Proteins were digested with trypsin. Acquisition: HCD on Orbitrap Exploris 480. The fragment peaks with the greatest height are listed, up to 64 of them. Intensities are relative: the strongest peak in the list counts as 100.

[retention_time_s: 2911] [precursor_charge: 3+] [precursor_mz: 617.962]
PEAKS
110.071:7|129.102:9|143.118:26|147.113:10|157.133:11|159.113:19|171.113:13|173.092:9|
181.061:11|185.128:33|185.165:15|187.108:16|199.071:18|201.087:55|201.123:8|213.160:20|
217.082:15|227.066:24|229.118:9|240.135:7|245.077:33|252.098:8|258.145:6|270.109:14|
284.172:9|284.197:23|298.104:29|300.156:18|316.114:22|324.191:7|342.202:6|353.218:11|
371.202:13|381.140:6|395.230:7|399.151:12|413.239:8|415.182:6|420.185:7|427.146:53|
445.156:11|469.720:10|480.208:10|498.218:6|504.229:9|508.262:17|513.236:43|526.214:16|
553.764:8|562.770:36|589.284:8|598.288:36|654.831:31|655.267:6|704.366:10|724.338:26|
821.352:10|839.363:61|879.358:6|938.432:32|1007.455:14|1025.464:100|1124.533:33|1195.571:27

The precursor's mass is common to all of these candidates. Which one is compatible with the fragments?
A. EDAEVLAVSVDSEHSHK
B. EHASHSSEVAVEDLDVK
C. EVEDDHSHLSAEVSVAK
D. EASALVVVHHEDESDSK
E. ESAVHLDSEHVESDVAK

The answer is A, EDAEVLAVSVDSEHSHK. How many b and y ions does each candidate match? 20 for A, 1 for B, 3 for C, 2 for D and 3 for E.

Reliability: 0.99
Peak labels:
m/z 110.07: Imm-H
m/z 129.10: y1-H2O
m/z 143.12: internal-AV-CO
m/z 147.11: y1
m/z 157.13: internal-LA-CO
m/z 159.11: internal-VS-CO
m/z 171.11: internal-AV
m/z 173.09: internal-AE-CO
m/z 185.13: internal-LA
m/z 185.17: internal-VL-CO
m/z 187.11: internal-VS
m/z 201.09: internal-AE
m/z 201.12: internal-EV-CO
m/z 213.16: internal-VL
m/z 217.08: a2
m/z 227.07: b2-H2O
m/z 229.12: internal-EV
m/z 240.14: internal-AVS-H2O
m/z 245.08: b2
m/z 258.15: internal-AVS
m/z 284.17: y2
m/z 284.20: internal-VLA
m/z 298.10: b3-H2O
m/z 300.16: internal-AEV
m/z 316.11: b3
m/z 324.19: internal-EVL-H2O
m/z 342.20: internal-EVL
m/z 371.20: y3
m/z 413.24: internal-AEVL
m/z 415.18: internal-DAEV
m/z 420.19: y7²⁺
m/z 427.15: b4-H2O
m/z 445.16: b4
m/z 469.72: y8²⁺
m/z 504.23: y9-H2O²⁺
m/z 508.26: y4
m/z 513.24: y9²⁺
m/z 526.21: b5-H2O
m/z 553.76: y10-H2O²⁺
m/z 562.77: y10²⁺
m/z 589.28: y11-H2O²⁺
m/z 598.29: y11²⁺
m/z 654.83: y12²⁺
m/z 704.37: y13²⁺
m/z 724.34: y6
m/z 821.35: y7-H2O
m/z 839.36: y7
m/z 938.43: y8
m/z 1007.46: y9-H2O
m/z 1025.46: y9
m/z 1124.53: y10
m/z 1195.57: y11